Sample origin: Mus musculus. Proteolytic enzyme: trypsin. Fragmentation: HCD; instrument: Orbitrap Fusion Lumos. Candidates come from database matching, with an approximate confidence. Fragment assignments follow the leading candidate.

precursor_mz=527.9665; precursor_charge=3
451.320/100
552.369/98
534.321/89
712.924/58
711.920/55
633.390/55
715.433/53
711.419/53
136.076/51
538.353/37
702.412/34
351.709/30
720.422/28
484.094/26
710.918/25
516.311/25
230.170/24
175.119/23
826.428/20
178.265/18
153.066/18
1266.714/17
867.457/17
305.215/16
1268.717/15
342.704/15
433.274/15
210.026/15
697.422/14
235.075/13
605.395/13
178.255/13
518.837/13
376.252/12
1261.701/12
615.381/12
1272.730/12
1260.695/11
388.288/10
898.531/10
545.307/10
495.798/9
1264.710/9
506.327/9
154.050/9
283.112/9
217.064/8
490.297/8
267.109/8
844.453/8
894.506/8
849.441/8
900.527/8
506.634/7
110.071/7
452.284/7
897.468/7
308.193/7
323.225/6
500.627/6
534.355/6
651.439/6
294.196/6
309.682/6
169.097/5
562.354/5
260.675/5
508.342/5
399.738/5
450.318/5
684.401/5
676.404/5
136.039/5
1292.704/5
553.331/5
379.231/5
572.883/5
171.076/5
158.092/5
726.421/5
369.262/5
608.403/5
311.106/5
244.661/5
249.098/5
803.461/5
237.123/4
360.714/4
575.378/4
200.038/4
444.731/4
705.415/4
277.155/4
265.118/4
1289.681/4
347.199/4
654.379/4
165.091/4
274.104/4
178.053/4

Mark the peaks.
y1 = 451.320; y2 = 552.369; y3 = 715.433; b1 = 376.252; b2 = 433.274; b3 = 534.321; b4 = 633.390; b5 = 720.422; b6 = 867.457; y2-H2O = 534.355; y3-H2O = 697.422; y4-H2O = 844.453; b3-H2O = 516.311; b4-H2O = 615.381; b5-H2O = 702.412; b6-CH4SO = 803.461; b6-H2O = 849.441; a3 = 506.327; a4 = 605.395; precursor-CH4SO³⁺ = 506.634; int(SM[+15.9949]-H2O) = 217.064; int(SM[+15.9949]) = 235.075; int(YT-CO) = 237.123; int(YT) = 265.118; int(M[+15.9949]Y-CO) = 283.112; int(M[+15.9949]Y) = 311.106; Imm-Y = 136.076; cleaved tag = 305.215

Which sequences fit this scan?
[+304.2071]-AGTVSM[+15.9949]YTK[+304.2071] - 0.99

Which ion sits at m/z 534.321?
The ion observed at m/z 534.321 is b3. It represents the first 3 residues (AGT), charge 1+.

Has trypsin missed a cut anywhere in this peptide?
No, none.

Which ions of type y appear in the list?
y1, y2 and y3.

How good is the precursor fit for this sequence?
The computed m/z is 527.9649; the error is therefore +3.0 ppm.